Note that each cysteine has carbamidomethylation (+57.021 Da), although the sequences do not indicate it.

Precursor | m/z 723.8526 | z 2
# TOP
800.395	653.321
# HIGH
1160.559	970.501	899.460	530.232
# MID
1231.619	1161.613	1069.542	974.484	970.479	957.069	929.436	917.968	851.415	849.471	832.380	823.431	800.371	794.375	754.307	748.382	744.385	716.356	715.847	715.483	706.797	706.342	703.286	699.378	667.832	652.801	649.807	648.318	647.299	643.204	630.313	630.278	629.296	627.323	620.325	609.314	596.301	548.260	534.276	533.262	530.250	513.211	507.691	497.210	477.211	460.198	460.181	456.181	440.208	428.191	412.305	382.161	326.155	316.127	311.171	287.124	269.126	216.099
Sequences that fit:
- NTAW(kyn)AVFGQASYK (prob. 0.90)
Formula: C66H95N17O20
Theoretical neutral mass: 1445.6939 Da
Intensity explained: 51%
Cleavages seen: 7 of 12
Protein: TonB-dependent receptor (CCNA_02048, A0A0H3C9P0)
Species: Caulobacter vibrioides
Order not shown by the fragments: N1-T2, Q9-K13
Ions assigned: 216.099 = b2 | 269.126 = b3-H2O | 460.181 = b4-NH3 | 477.211 = b4 | 530.232 = b5-H2O | 596.301 = y5 | 629.296 = b6-H2O | 630.278 = b6-NH3 | 653.321 = y6 | 794.375 = b7 | 800.395 = y7 | 851.415 = b8 | 899.460 = y8 | 970.501 = y9 | 1160.559 = y10 | 1231.619 = y11

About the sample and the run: The biological source of the sample is Caulobacter vibrioides NA1000. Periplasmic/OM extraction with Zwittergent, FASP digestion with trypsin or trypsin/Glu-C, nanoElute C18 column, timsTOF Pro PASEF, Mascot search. Protein cleavage by trypsin. Measurements were performed with timsTOF Pro as the instrument.